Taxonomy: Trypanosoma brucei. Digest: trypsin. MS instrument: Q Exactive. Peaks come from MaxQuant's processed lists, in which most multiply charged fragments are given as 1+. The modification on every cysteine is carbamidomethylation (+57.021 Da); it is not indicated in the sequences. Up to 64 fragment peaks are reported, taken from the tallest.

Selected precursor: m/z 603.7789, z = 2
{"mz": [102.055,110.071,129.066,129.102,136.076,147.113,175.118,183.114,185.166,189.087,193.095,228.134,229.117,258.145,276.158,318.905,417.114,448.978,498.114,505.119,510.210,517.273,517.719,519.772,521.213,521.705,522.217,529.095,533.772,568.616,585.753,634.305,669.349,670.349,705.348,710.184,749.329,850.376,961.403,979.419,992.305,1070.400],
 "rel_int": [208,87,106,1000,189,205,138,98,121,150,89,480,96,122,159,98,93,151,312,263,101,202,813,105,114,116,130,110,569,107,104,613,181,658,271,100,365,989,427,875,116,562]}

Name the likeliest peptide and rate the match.
AGVETDGATEEK
How sure: 0.99

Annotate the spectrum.
129.102 -> y(1)-18, 850.376 -> y(8), 979.419 -> y(9), 634.305 -> y(6), 228.134 -> b(3), 961.403 -> y(9)-18, 749.329 -> y(7), 102.055 -> imm. E, 147.113 -> y(1), 276.158 -> y(2), 258.145 -> y(2)-18, 129.066 -> b(2)

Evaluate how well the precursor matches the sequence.
theoretical_mz=603.7779; error=+1.7 ppm.

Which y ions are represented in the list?
y1, y2, y6, y7, y8 and y9.

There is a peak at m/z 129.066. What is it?
At m/z 129.066 the ion is b(2), which denotes the first 2 residues (AG), charge 1+.

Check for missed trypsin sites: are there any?
Zero missed sites.